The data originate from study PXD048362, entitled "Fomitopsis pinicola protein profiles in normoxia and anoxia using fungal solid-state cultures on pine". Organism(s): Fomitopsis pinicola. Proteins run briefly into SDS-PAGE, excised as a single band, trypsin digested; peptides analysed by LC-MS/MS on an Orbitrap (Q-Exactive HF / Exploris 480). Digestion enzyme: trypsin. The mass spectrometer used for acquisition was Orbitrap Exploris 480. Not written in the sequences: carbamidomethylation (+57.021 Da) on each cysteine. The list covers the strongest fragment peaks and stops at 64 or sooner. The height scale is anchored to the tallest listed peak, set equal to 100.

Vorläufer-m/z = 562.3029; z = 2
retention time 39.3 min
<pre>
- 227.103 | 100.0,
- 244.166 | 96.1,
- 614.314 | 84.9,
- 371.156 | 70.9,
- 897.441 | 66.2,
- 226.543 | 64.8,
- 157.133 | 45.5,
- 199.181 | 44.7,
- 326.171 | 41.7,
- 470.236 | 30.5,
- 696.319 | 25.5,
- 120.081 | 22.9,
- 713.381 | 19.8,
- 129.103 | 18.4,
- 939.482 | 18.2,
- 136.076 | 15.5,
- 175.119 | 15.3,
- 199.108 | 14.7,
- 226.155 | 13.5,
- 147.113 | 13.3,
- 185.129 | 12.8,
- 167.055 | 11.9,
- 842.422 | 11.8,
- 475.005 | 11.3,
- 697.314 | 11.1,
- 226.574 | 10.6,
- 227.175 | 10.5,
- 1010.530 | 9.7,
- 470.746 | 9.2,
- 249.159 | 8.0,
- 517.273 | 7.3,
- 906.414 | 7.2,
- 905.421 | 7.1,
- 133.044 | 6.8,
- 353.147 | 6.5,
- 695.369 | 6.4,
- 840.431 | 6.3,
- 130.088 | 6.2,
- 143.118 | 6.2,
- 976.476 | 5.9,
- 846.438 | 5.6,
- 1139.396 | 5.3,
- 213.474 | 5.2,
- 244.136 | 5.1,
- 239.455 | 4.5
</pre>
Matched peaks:
| m/z | ion |
|---|---|
| 147.11 | y1 +K |
| 244.17 | y2 +P |
| 614.31 | y6 |
| 713.38 | y7 +V |
| 842.42 | y8 +E |
| 939.48 | y9 +P |
| 470.24 | y9++ |
| 185.13 | b2 +AL |
| 129.10 | y1-H2O |
| 130.09 | y1-NH3 |
| 226.16 | y2-H2O |
| 695.37 | y7-H2O |
| 157.13 | a2 |
| 326.17 | internal-PEV |
| 371.16 | internal-PGTD |
Interpretation: ALPEVPGTDPK
Confidence in the match: 99%
Other contenders: none found
Modified residues: none
Molecular formula: C50H82N12O17
Calculated monoisotopic mass: 1122.5921 Da
Precursor mass error: -0.7 ppm
Backbone bonds with an ion: 6 of 10
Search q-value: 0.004
Protein match: arginine--tRNA ligase (FOMPIDRAFT_1119011, S8FVF7)
Order taken from the database: A1-L2, P6-D9